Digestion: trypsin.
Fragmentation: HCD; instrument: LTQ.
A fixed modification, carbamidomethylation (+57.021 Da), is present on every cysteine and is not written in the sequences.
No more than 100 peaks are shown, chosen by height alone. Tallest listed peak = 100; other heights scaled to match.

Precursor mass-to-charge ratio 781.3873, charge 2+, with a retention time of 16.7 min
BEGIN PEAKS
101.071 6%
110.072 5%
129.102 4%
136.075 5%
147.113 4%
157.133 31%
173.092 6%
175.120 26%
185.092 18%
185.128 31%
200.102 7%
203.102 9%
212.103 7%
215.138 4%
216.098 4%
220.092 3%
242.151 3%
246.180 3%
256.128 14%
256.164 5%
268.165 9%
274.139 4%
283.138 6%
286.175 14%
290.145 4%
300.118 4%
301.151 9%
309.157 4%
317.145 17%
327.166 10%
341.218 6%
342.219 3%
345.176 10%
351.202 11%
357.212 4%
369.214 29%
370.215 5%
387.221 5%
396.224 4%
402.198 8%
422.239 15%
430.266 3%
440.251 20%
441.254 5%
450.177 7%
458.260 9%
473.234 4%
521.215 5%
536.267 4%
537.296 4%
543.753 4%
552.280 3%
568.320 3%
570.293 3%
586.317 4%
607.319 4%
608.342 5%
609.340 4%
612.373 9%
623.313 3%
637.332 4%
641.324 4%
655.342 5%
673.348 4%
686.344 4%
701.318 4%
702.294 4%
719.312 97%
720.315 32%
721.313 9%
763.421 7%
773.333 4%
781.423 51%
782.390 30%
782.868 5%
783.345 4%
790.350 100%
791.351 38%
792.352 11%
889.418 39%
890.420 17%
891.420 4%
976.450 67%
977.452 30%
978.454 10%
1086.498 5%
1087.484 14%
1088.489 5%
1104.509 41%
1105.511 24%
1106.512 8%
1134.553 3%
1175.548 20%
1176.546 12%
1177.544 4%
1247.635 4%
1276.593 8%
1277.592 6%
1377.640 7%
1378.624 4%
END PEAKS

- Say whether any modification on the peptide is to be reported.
  No, nothing to report.

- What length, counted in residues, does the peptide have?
  Length: 15 residues.

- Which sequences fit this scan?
  AITTAQSVAPTACDR (confidence 99%)

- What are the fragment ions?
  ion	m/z
Q immonium	101.071
a2	157.133
TA internal	173.092
y1	175.120
TT-18 internal	185.092
b2	185.128
AQ internal	200.102
TT internal	203.102
IT internal	215.138
QS internal	216.098
TTA-18 internal	256.128
b3-18	268.165
TTA internal	274.139
TAQ-18 internal	283.138
b3	286.175
y2	290.145
TAQ internal	301.151
b4-18	369.214
b4-18 iso1	370.215
b4	387.221
TTAQ internal	402.198
a5	430.266
b5-18	440.251
b5-18 iso1	441.254
y3	450.177
b5	458.260
y4	521.215
y10-18^2	543.753
b6	586.317
b7-18	655.342
b7	673.348
y6	719.312
y6 iso1	720.315
y6 iso2	721.313
y7	790.350
y7 iso1	791.351
y7 iso2	792.352
y8	889.418
y8 iso1	890.420
y8 iso2	891.420
y9	976.450
y9 iso1	977.452
y9 iso2	978.454
y10-18	1086.498
y10-17	1087.484
y10-17 iso1	1088.489
y10	1104.509
y10 iso1	1105.511
y10 iso2	1106.512
y11	1175.548
y11 iso1	1176.546
y11 iso2	1177.544
y12	1276.593
y12 iso1	1277.592
y13	1377.640